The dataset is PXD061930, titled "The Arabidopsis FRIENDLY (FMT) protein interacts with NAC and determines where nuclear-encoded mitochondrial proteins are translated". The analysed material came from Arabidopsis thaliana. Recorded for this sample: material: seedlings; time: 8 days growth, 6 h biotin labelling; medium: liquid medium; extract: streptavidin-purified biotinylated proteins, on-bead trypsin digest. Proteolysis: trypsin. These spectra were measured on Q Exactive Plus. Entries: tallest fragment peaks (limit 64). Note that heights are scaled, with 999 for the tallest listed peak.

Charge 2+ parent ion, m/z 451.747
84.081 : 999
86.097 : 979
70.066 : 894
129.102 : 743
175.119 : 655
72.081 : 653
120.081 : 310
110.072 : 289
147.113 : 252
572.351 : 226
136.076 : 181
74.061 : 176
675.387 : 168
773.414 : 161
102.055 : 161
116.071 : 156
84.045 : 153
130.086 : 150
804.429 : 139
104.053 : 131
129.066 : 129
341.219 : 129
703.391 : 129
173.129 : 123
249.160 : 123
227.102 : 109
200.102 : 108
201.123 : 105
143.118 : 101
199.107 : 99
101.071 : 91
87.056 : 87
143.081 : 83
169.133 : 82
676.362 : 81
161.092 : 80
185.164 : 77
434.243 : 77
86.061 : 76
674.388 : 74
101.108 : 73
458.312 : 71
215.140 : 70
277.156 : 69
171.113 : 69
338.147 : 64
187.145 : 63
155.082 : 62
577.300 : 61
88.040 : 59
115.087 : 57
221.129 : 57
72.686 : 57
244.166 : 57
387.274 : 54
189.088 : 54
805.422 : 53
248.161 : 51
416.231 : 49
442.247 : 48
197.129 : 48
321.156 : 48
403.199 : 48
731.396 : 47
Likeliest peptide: AGAMNALVR - 99%
Molecular formula: C37H67N13O11S
Theoretical neutral mass: 901.4804 Da
Bond coverage: 7 of 8
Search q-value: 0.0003
Measured neutral mass: 901.479 Da
Matched peaks:
  86.097 imm(L/I)
  175.119 y(1)
  72.081 imm(V)
  572.351 y(5)
  104.053 imm(M)
  129.066 b(2)
  703.391 y(6)
  200.102 b(3)
  101.071 a(2)
  87.056 imm(N)
  458.312 y(4)
  387.274 y(3)
  416.231 y(8)²⁺